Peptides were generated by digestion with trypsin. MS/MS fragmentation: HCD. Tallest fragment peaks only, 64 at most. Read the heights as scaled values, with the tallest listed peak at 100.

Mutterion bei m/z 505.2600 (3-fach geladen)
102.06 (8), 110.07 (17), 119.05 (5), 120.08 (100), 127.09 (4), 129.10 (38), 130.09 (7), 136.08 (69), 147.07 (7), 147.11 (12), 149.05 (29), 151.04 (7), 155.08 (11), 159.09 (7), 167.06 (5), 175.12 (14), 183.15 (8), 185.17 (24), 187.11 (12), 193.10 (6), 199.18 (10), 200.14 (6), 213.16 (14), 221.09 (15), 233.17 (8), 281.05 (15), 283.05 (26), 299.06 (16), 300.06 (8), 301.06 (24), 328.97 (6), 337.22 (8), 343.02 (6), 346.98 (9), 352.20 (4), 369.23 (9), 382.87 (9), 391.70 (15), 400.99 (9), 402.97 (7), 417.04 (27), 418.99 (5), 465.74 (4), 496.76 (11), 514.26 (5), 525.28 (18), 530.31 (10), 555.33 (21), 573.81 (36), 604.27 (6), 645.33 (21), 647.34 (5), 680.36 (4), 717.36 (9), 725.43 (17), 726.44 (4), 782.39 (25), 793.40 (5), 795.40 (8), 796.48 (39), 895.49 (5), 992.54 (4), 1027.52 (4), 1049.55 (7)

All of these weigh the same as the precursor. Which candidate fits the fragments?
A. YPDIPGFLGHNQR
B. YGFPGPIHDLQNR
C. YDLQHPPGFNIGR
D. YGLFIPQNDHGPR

Answer: B

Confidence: high, 99%
Assignments:
y1 175.12
y4 530.31
y5 645.33
y6 782.39
y6 2+ 391.70
y7 895.49
y8 992.54
y8 2+ 496.76
y9 1049.55
y9 2+ 525.28
y10 2+ 573.81
y10 3+ 382.87
y11 2+ 647.34
b2 221.09
a2 193.10
PG-CO internal 127.09
PG internal 155.08
imm H 110.07
imm F 120.08
imm Y 136.08